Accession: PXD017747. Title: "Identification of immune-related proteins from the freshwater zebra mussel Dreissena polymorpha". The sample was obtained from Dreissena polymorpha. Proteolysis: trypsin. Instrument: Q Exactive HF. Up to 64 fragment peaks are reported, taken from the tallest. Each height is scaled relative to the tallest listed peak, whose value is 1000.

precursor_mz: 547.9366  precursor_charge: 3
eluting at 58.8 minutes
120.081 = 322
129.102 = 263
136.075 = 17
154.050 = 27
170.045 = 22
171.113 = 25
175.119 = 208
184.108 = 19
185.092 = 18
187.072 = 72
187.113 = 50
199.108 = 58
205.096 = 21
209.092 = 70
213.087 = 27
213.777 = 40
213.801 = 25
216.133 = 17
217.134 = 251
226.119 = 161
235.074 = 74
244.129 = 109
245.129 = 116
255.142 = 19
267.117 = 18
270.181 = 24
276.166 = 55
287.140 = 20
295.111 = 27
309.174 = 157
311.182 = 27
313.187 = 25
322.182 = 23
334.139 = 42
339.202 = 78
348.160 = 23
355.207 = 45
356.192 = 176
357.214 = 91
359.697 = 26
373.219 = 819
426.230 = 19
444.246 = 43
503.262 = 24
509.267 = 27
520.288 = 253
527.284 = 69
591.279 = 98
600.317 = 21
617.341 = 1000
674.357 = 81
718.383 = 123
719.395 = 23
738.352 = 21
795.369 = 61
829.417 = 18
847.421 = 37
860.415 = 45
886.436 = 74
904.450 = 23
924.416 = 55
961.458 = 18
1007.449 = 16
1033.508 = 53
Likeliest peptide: DKLSM(ox)FGETPFPTR
Assignment confidence: 0.99
Other candidates: n/a
Mods: oxidation on M5
Formula: C73H112N18O23S
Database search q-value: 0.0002
Stretches of unproven order: D1-K2
Fragment assignments: {"Imm-F": 120.081, "internal TP-28": 171.113, "y1": 175.119, "internal GE": 187.072, "y3^2+": 187.113, "internal TP": 199.108, "internal FG": 205.096, "a2": 216.133, "internal PF-28": 217.134, "b2-18": 226.119, "internal SM(ox)": 235.074, "b2": 244.129, "internal PF": 245.129, "internal M(ox)F-28": 267.117, "y2": 276.166, "b5-18^2+": 287.140, "internal M(ox)F": 295.111, "y5^2+": 309.174, "internal FGE": 334.139, "b3-18": 339.202, "internal LSM(ox)": 348.160, "y3-18": 355.207, "y3-17": 356.192, "b3": 357.214, "y6^2+": 359.697, "y3": 373.219, "b4-18": 426.230, "b4": 444.246, "y4-17": 503.262, "y4": 520.288, "b5-64": 527.284, "b5": 591.279, "y5-17": 600.317, "y5": 617.341, "y6": 718.383, "b6": 738.352, "b7": 795.369, "y7-18": 829.417, "b8-64": 860.415, "y8-18": 886.436, "y8": 904.450, "b8": 924.416, "b9-64": 961.458, "b9-18": 1007.449, "y9-18": 1033.508}